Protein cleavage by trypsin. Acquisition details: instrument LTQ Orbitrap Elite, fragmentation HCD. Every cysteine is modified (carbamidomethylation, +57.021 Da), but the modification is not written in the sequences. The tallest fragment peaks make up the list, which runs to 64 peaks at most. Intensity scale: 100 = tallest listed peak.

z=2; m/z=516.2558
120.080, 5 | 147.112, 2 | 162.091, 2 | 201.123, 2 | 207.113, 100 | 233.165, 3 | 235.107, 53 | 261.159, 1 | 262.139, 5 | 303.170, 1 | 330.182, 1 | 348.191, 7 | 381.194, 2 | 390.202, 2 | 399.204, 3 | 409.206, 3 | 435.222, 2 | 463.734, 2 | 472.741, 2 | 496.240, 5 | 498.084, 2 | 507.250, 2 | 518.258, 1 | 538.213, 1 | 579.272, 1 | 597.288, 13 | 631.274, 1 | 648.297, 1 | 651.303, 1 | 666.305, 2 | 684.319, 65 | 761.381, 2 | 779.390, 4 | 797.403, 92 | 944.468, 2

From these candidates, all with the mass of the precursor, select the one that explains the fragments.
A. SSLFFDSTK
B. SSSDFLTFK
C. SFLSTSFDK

Option C, SFLSTSFDK. Per candidate, the matched b and y ions number 5 for A, 3 for B and 13 for C.

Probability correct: 0.99
Peak labels: 120.080: imm(F), 147.112: y1, 201.123: LS internal, 207.113: a2, 233.165: FL-CO internal, 235.107: b2, 261.159: FL internal, 262.139: y2, 330.182: b3-H2O, 348.191: b3, 390.202: y7-H2O++, 399.204: y7++, 409.206: y3, 435.222: b4, 463.734: y8-H2O++, 472.741: y8++, 496.240: y4, 507.250: precursor-H2O++, 518.258: b5-H2O, 579.272: y5-H2O, 597.288: y5, 666.305: y6-H2O, 684.319: y6, 779.390: y7-H2O, 797.403: y7, 944.468: y8